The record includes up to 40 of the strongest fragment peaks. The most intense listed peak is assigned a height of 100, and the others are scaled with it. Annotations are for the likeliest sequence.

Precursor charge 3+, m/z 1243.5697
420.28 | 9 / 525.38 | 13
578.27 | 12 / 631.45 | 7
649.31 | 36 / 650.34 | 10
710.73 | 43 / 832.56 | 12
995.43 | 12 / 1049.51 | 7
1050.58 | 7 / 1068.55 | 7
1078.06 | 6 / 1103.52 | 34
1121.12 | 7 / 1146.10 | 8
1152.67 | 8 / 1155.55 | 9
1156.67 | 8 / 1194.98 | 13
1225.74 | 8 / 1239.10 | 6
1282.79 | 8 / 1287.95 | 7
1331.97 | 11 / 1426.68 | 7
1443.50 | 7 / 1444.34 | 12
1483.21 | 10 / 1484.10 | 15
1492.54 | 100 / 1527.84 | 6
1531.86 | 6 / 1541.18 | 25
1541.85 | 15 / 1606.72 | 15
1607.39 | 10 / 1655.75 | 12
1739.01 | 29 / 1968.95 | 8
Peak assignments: 1049.51 y6, 525.38 y6(2+), 1103.52 y16(2+), 1287.95 y20(2+), 1492.54 y24(2+), 420.28 b1 +(+304.21)-D, 578.27 b3 +GT, 649.31 b4 +A, 1068.55 b8, 1155.55 b9 +S, 1426.68 b12 +PSS, 710.73 y9-H3PO4(2+), 832.56 y11-H3PO4(2+), 1483.21 y24-H2O(2+), 1531.86 y25-H2O(2+), 1606.72 y28-H3PO4(2+), 631.45 b4-H2O, 1050.58 b8-H2O, 1331.97 b23-H2O(2+) or b23-NH3(2+), 650.34 b4+i
Putative peptide: (+304.21)-DGTAPPPQSPSSPGSGQDEDWS(+79.97)DEESPRK(+304.21)
Confidence in the match: 0.70
Runners-up: (+304.21)-DGTAPPPQSPSSPGSGQDEDWSDEES(+79.97)PRK(+304.21) (0.10); (+304.21)-DGTAPPPQSPSSPGS(+79.97)GQDEDWSDEESPRK(+304.21) (0.10)
The fragments leave the site open.
Species: Mus musculus
Measured neutral mass: 3727.687 Da

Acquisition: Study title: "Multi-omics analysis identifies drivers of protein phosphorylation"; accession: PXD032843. Organism(s): Mus musculus. Conditions of this sample: strain: Collaborative Cross strains (mixed in multiplex); material: kidney; treatment: fasted 6 hours; extract: Fe-NTA phosphopeptide enrichment; multiplexed samples: male and female mice of 58 Collaborative Cross strains plus pooled reference. Digestion was done with trypsin. The experiment used CID for fragmentation. The fragment scans are low resolution (about ±0.5 m/z).